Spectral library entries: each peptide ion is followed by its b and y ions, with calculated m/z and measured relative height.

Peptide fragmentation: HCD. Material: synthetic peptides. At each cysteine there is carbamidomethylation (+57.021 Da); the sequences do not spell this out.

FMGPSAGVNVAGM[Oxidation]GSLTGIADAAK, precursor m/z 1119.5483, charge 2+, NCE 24
289.19 9 y3
404.21 4 y4
475.25 22 y5
591.26 9 b6
645.36 13 y7
648.28 4 b7
746.40 9 y8
747.35 17 b8
951.98 35 y21^2
960.46 22 b10
980.49 100 y22^2
1003.54 17 y11
1031.50 9 b11
1046.01 4 y23^2
1150.58 9 y12
1207.60 26 y13
1278.64 39 y14
1377.70 13 y15
1491.75 30 y16
1590.82 4 y17
1647.84 22 y18
1718.87 9 y19

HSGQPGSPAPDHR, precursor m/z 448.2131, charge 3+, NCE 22
175.12 4 y1
225.10 4 b2
254.12 7 b5^2
262.63 34 y4^2
282.63 15 b6^2
312.18 31 y2
326.15 24 b7^2
346.68 100 y6^2
374.67 4 b8^2
390.19 15 y7^2
410.18 38 b4
458.72 3 b10^2
467.23 10 y9^2
507.23 5 b5
524.26 86 y4
564.25 16 b6
595.29 14 y5
651.28 36 b7
692.35 76 y6
779.38 6 y7
819.37 4 b9

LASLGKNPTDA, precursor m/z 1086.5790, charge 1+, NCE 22
385.24 4 b4
442.27 8 b5
517.23 7 y5
570.36 36 b6
645.32 8 y6
684.40 100 b7
702.34 18 y7
781.46 4 b8
815.43 11 y8
882.50 7 b9
902.46 16 y9
997.53 52 b10

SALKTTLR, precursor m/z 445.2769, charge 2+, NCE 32
159.08 27 b2
175.12 33 y1
272.16 4 b3
288.20 3 y2
309.70 15 y5^2
366.24 14 y6^2
389.25 13 y3
401.76 8 y7^2
490.30 100 y4
501.30 2 b5
618.39 79 y5
731.48 35 y6
802.51 1 y7

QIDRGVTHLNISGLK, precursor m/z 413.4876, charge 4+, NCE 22
147.11 30 y1
202.63 7 y4^2
260.20 7 y2
317.22 60 y3
372.73 10 y7^2
404.25 93 y4
432.26 53 y12^3
441.26 10 y8^2
454.24 10 b8^2
470.60 100 y13^3
491.79 73 y9^2
502.28 20 b14^3
508.29 47 y14^3
517.33 20 y5
567.80 10 b10^2
569.83 20 y11^2
631.38 37 y6
696.37 13 b13^2
744.46 23 y7

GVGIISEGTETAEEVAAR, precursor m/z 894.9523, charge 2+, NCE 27
157.10 3 b2
175.12 8 y1
214.12 14 b3
246.16 6 y2
317.19 13 y3
327.20 45 b4
416.26 7 y4
440.29 14 b5
545.30 7 y5
656.36 7 b7
674.35 9 y6
675.31 4 y13^2
731.85 13 y14^2
745.38 14 y7
846.43 23 y8
943.47 4 b10
975.47 13 y9
1076.52 15 y10
1133.54 65 y11
1262.59 28 y12
1349.62 100 y13
1462.70 49 y14

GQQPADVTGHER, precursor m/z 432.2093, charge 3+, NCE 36
175.12 59 y1
186.09 51 b2
221.11 8 y3^2
249.62 7 y4^2
300.15 12 y5^2
304.16 16 y2
314.15 6 b3
349.68 3 y6^2
407.20 7 y7^2
441.22 14 y3
442.71 9 y8^2
482.24 2 b5
491.24 10 y9^2
498.24 58 y4
555.27 7 y10^2
599.29 100 y5
698.36 53 y6
813.38 62 y7
884.42 71 y8

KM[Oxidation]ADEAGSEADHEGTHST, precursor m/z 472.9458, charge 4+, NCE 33
120.07 6 y1
207.10 18 y2
231.60 3 b4^2
276.14 7 b2
296.13 18 b5^2
331.64 7 b6^2
344.16 10 y3
347.17 9 b3
360.16 2 b7^2
384.67 13 y7^2
390.83 5 y11^3
442.18 11 y8^2
462.20 49 b4
477.70 38 y9^2
542.22 28 y10^2
585.74 25 y11^2
591.24 100 b5
614.25 65 y12^2
631.27 8 y6
649.77 7 y13^2
662.28 7 b6
719.30 5 b7
768.33 7 y7
883.35 5 y8
885.36 2 b17^2
954.39 4 y9

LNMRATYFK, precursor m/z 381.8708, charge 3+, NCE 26
147.11 23 y1
228.13 3 b2
294.18 14 y2
393.22 3 y6^2
457.24 5 y3
458.74 32 y7^2
515.28 1 b4
515.76 100 y8^2
558.29 1 y4
629.33 2 y5
785.43 1 y6
850.42 1 b7

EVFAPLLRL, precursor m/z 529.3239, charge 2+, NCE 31
229.12 19 b2
306.22 43 y5^2
376.19 10 b3
401.29 7 y3
514.37 5 y4
611.42 100 y5
682.46 31 y6
829.53 60 y7

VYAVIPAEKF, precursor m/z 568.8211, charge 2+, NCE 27
166.09 7 y1
263.14 49 b2
294.18 6 y2
296.16 1 y5^2
334.18 46 b3
423.22 4 y3
433.24 17 b4
494.26 2 y4
519.29 2 y9^2
546.33 4 b5
591.31 96 y5
704.40 41 y6
803.47 27 y7
874.50 100 y8
1037.57 14 y9

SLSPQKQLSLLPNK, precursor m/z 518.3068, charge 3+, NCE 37
147.11 10 y1
201.12 42 b2
261.16 17 y2
288.16 7 b3
358.21 100 y3
385.21 2 b7^2
471.29 16 y4
584.38 6 y5
633.38 3 y11^2
641.36 2 b6
671.41 19 y6
676.90 2 y12^2
769.42 13 b7
784.49 9 y7
882.50 5 b8
912.55 2 y8
1040.65 5 y9